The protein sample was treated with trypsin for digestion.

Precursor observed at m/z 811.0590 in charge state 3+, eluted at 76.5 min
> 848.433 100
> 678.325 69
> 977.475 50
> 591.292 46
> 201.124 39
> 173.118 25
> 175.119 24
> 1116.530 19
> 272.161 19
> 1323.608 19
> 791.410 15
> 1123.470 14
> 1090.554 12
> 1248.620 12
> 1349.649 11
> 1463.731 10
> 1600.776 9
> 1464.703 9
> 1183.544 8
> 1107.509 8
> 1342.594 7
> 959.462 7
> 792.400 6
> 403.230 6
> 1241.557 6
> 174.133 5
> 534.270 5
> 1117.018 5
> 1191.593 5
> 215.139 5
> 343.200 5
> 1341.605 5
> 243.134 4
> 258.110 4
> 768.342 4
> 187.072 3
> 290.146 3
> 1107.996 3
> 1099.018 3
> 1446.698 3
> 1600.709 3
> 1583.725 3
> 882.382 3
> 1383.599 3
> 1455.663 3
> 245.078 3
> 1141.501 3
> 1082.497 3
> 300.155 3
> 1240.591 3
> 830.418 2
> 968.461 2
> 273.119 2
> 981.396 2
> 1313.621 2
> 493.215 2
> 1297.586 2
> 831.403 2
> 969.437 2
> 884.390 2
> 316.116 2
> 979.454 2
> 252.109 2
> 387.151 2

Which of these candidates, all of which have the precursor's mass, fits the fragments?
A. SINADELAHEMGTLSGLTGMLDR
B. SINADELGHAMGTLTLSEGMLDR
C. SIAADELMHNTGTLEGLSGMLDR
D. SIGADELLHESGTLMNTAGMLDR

Option C, SIAADELMHNTGTLEGLSGMLDR.

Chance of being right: 99%
Labelled peaks: 175.119: y1 | 187.072: int AD | 201.124: b2 | 215.139: int TL | 243.134: int EL | 245.078: int DE | 252.109: int HN | 258.110: int AAD | 272.161: b3 | 273.119: y2-NH3 | 290.146: y2 | 300.155: int LEG | 316.116: int ADE | 343.200: b4 | 387.151: int AADE | 403.230: y3 | 534.270: y4 | 591.292: y5 | 678.325: y6 | 791.410: y7 | 830.418: y8-H2O | 831.403: b8 | 848.433: y8 | 959.462: y9-H2O | 968.461: b9 | 977.475: y9 | 1082.497: b10 | 1090.554: y10 | 1107.509: y21-NH3++ | 1183.544: b11 | 1191.593: y11 | 1248.620: y12 | 1313.621: a13 | 1323.608: b13-H2O | 1341.605: b13 | 1446.698: y14-NH3 | 1463.731: y14 | 1583.725: b15 | 1600.776: y15